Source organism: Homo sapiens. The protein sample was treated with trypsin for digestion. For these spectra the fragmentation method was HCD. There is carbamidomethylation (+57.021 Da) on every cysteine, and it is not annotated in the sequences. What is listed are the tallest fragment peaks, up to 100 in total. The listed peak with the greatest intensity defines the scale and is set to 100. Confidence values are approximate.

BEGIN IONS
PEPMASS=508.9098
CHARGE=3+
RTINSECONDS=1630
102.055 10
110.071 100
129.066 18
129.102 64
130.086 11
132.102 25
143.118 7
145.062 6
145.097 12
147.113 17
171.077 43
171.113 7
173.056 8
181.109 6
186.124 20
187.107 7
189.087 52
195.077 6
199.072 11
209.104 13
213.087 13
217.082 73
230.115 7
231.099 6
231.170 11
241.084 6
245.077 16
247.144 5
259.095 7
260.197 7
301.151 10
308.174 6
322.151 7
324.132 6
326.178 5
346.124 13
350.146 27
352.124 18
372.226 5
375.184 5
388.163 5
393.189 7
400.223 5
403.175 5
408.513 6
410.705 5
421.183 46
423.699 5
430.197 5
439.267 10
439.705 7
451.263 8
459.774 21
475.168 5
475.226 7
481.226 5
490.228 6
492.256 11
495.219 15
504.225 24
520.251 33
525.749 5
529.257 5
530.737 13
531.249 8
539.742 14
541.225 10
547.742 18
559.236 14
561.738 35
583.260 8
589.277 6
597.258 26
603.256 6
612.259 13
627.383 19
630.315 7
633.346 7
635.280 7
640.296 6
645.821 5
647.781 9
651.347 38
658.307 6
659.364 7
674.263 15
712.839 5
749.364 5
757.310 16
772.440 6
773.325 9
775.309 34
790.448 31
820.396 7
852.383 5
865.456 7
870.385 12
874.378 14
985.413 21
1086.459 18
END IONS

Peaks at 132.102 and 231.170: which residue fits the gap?
The residue mass of valine (V) is 99.068, which matches the gap of 99.068.

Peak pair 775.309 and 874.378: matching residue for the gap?
The step is 99.069; valine (V) has residue mass 99.068 and matches it.

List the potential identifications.
TDEEGKDVPDHAVL - firm

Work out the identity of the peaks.
110.07 is H immonium; 217.08 is b2; 189.09 is a2; 421.18 is internal PDHA; 651.35 is y6; 775.31 is b7; 520.25 is internal PDHAV; 350.15 is internal PDH; 132.10 is y1; 1086.46 is b10; 874.38 is b8; 612.26 is b11++; 346.12 is b3; 199.07 is b2-H2O; 231.17 is y2; 301.15 is internal GKD; 439.27 is y4; 102.06 is E immonium; 647.78 is b12++; 475.23 is y13+++; 603.26 is b11-H2O++; 308.17 is internal HAV; 324.13 is internal DHA; 475.17 is b4; 430.20 is internal EGKD; 388.16 is b7++; 326.18 is y6++; 645.82 is y12-H2O++